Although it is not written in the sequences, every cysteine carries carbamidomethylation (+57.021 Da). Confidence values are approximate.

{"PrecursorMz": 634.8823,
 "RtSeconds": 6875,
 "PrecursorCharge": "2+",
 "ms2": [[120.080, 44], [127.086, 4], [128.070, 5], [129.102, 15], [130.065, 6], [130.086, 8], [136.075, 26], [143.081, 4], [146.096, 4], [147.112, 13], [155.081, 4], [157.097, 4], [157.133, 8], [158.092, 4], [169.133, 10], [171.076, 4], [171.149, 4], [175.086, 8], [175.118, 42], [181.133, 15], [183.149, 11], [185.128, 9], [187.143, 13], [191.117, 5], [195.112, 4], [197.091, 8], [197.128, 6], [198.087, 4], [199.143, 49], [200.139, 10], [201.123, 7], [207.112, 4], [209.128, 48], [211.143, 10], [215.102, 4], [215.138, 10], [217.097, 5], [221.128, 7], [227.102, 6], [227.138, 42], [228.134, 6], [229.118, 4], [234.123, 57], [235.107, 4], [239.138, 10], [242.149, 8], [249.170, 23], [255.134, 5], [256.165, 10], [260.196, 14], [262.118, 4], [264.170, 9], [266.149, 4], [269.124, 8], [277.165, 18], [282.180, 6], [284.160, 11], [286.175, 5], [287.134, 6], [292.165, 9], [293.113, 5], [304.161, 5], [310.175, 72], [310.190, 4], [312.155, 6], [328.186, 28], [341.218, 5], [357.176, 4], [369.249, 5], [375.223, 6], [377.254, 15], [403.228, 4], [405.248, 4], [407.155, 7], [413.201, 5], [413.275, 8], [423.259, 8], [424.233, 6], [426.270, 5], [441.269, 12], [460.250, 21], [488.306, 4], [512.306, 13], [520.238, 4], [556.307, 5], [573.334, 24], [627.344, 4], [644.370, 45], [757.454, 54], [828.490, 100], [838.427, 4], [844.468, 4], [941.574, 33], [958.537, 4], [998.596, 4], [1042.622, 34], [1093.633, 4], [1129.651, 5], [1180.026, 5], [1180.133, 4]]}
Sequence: (+26)-LSTIALALGVER
Chance of being right: 90%
PTMs: an acetaldehyde adduct on the N-terminus | Cleavages seen: 11 of 11 | Order not shown by the fragments: none
Ion assignments: y1+ = 175.118, y2+ = 304.161, y3+ = 403.228, y4+ = 460.250, y5+ = 573.334, y6+ = 644.370, y7+ = 757.454, y8+ = 828.490, y9+ = 941.574, y10+ = 1042.622, y11+ = 1129.651, b2+ = 227.138, b3+ = 328.186, b4+ = 441.269, b5+ = 512.306, y1-NH3+ = 158.092, y2-NH3+ = 287.134, y5-NH3+ = 556.307, y6-NH3+ = 627.344, b2-H2O+ = 209.128, b3-H2O+ = 310.175, b4-H2O+ = 423.259, a2+ = 199.143, a4+ = 413.275, int. GV-CO = 129.102, int. GV = 157.097, int. IA-CO = 157.133, int. IA = 185.128, int. TI-CO = 187.143, int. TI-H2O = 197.128, int. VE-CO = 201.123, int. TI = 215.138, int. VE = 229.118, int. ALG = 242.149, int. ALA = 256.165, int. TIA = 286.175, int. ALGV = 341.218, int. IALA = 369.249

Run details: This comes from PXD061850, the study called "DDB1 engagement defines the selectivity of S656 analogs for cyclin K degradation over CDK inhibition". Sample source (organism): Homo sapiens. Sample conditions: strain: OCI-AML5; material: cells. Protein cleavage by trypsin. Recorded with HCD fragmentation (instrument: Q Exactive HF).